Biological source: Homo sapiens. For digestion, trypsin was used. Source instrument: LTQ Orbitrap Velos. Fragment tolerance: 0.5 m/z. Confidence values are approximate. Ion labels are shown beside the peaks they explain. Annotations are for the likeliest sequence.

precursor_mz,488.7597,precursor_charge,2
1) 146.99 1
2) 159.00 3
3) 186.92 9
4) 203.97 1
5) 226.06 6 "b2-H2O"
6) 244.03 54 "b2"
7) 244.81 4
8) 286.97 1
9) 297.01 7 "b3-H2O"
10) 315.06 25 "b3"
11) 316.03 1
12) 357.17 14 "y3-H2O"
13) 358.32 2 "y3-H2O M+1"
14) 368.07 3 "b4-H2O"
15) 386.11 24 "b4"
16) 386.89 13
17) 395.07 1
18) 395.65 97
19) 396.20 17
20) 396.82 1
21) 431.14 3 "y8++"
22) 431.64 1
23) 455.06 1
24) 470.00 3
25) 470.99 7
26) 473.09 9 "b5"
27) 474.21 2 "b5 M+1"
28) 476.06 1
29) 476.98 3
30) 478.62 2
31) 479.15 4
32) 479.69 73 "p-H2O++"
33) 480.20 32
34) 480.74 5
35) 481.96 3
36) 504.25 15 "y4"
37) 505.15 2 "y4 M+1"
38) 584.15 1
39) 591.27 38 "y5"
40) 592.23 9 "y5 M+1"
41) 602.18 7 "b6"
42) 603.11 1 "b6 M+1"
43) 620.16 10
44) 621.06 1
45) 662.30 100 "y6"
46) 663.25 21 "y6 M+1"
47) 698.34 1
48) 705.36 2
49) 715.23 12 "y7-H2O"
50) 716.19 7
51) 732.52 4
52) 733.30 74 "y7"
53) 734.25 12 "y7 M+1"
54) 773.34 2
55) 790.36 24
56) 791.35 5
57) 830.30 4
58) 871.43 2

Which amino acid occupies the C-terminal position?
Arginine [R].

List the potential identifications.
DKAASESIR
P(correct): 0.90

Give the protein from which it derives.
Lysosomal-trafficking regulator (LYST, Q99698), residues 3007 to 3015.

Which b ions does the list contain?
b2, b3, b4, b5 and b6.

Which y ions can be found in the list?
y4, y5, y6, y7 and y8.